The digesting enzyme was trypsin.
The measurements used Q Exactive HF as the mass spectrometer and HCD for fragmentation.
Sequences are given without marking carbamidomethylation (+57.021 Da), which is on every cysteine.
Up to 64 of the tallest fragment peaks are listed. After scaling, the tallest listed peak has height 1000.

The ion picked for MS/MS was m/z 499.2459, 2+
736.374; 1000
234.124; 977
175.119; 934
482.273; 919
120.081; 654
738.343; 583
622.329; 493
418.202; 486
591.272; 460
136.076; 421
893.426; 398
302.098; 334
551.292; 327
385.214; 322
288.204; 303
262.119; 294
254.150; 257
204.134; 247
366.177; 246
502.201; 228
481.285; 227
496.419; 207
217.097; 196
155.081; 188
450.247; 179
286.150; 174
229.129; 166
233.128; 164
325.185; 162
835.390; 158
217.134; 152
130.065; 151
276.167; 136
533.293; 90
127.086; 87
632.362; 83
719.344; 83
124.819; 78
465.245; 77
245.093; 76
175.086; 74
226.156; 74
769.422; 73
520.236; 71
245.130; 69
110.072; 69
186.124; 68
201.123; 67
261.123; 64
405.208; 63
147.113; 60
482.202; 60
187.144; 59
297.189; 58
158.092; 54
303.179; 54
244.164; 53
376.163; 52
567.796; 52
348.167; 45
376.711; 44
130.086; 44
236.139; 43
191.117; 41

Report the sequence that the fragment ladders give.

The precursor ion (m/z 499.2459, charge 2+) has a neutral mass of 996.477 Da.

Here is the y series, read from the C-terminus and starting from water plus a proton (19.018):
y1 175.119: +156.101 = R
y2 303.179: +128.060 = Q
y3 450.247: +147.068 = F
y4 551.292: +101.045 = T
y5 622.329: +71.037 = A
y6 736.374: +114.045 = N
Delta (MH+ - last y): 261.11 = maybe F + N; order not shown

b ladder as read from the N-terminus, with a proton (1.007) as the base:
b2 262.119: +261.112 = maybe F + N; order not shown
b3 376.163: +114.044 = N

Reading, N- to C-terminus: [261.112 Da]NATFQR (unresolved stretches are given as masses).

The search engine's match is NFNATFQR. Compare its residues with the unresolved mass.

261.112 = NF (calculated 261.111)
Whole peptide: calculated 996.478 Da, measured 996.477.

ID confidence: almost certain, 99%
Peak assignments:
mz,ion
120.081,imm(F)
158.092,y1-NH3
175.119,y1
234.124,a2
245.093,b2-NH3
262.119,b2
286.150,y2-NH3
303.179,y2
348.167,a3
376.163,b3
450.247,y3
533.293,y4-H2O
551.292,y4
622.329,y5
719.344,y6-NH3
736.374,y6
Probably co-isolated: YPFADETR, charge 2, m/z 499.73; its peaks: b2 261.123, y2 276.167, y3 405.208, y4 520.236, y5 591.272, y6 738.343, y7 835.390